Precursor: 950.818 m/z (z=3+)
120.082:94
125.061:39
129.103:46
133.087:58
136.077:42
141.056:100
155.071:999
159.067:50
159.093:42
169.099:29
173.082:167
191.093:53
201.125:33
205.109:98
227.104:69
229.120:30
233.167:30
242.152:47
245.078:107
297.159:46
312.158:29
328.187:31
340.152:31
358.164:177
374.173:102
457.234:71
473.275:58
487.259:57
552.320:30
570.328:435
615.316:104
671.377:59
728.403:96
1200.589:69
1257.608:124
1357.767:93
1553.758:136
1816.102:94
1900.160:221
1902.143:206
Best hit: EDLVLPEFLQLPAQGPSSEETPPQTK
ID confidence: 90%
PTMs: none; Formula: C127H200N30O44; Theoretical neutral mass: 2849.4335 Da; Share of listed intensity explained: 43%; Bond coverage: 9 of 25; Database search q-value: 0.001; Source protein: Regulator of G-protein signaling 14 (RGS14, O43566); Measured neutral mass: 2849.432 Da; Residues the ladder does not order: E1-D2, L5-L11, P12-Q14, P16-E20, P23-K26
Explained peaks:
570.328  y5
358.164  b3
1553.758  y15
1257.608  y12
245.078  b2
615.316  PEFLQ internal
374.173  PEF internal
728.403  PEFLQL internal
120.082  imm. F
457.234  b4
1200.589  y11
671.377  y6
473.275  y4
487.259  LPEF internal
297.159  PAQ internal
129.103  y1-H2O
340.152  b3-H2O
328.187  DLV internal
552.320  y5-H2O

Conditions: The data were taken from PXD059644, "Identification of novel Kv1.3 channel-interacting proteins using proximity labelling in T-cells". Taxon: Homo sapiens. Sample details: strain: Jurkat clone E6-1; material: cells; medium: RPMI-1640 with 10% FBS. The proteins underwent trypsin digestion. MS instrument: Q Exactive. Peaks come from MaxQuant's processed lists, in which most multiply charged fragments are given as 1+.